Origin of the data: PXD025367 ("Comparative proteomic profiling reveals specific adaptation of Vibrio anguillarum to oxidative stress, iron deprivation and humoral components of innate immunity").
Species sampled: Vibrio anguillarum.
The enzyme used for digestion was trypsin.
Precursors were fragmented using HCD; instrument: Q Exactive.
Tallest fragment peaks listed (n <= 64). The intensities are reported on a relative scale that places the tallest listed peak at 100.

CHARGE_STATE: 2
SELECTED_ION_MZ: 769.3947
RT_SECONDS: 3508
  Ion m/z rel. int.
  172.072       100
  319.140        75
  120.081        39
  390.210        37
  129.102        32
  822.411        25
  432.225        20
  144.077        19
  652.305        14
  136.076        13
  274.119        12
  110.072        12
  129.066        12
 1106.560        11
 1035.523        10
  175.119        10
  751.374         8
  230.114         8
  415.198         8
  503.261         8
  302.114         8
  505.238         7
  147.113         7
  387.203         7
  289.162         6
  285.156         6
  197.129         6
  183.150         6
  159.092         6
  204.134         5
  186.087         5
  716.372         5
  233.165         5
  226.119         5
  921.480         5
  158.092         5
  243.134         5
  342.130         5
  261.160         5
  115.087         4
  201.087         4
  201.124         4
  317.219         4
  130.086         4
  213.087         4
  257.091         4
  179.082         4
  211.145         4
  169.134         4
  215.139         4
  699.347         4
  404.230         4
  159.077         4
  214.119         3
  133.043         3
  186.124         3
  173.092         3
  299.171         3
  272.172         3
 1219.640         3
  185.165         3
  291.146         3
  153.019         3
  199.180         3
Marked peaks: F immonium = 120.081; a1 = 144.077; y1-NH3 = 158.092; int. TG = 159.077; b1 = 172.072; y1 = 175.119; int. AN = 186.087; int. NV-CO = 186.124; int. NV = 214.119; int. FL-CO = 233.165; int. FL = 261.160; int. ANV = 285.156; y3 = 289.162; a2 = 291.146; int. LAN = 299.171; b2-NH3 = 302.114; b2 = 319.140; y4 = 390.210; a3 = 404.230; b3-NH3 = 415.198; b3 = 432.225; b4 = 503.261; y5 = 505.238; y6 = 652.305; b6-NH3 = 699.347; b6 = 716.372; y7 = 751.374; y8 = 822.411; y9 = 921.480; y10 = 1035.523; y11 = 1106.560; y12 = 1219.640
Proposed peptide: [Carbamyl]-QFLANVAVFDTGGR (strong, 90%)
Modified residues: carbamylation on the N-terminus
Calculated mass: 1536.7685 Da
Explained intensity: 70%
Bonds covered: 12 of 13
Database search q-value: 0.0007